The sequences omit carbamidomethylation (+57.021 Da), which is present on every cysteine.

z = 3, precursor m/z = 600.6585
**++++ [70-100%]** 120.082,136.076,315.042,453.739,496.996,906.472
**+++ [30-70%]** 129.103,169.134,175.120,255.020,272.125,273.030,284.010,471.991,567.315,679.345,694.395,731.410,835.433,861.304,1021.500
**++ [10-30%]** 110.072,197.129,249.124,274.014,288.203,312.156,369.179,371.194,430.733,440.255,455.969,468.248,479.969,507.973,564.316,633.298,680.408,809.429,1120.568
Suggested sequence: PVDGVVLVDPDYLKDR [0.99]
Modified residues: none | Monoisotopic mass: 1798.9465 Da | Error: +4.0 ppm | Source protein: Beta-arrestin-2 (ARRB2, P32121) | Protein positions: 37-52 | Species: Homo sapiens | Order taken from the database: P1-V2, P10-D11, Y12-D15
Ion assignments:
  136.076 imm(Y)
  169.134 a2
  175.120 y1
  197.129 b2
  272.125 int(VDG)
  312.156 b3
  369.179 b4
  371.194 int(VDGV)
  440.255 a5
  453.739 y7^2
  468.248 b5
  567.315 b6
  694.395 y5
  906.472 y7
  1021.500 y8
  1120.568 y9

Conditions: Biological source: Homo sapiens. Tandem mass spectra were obtained by HCD.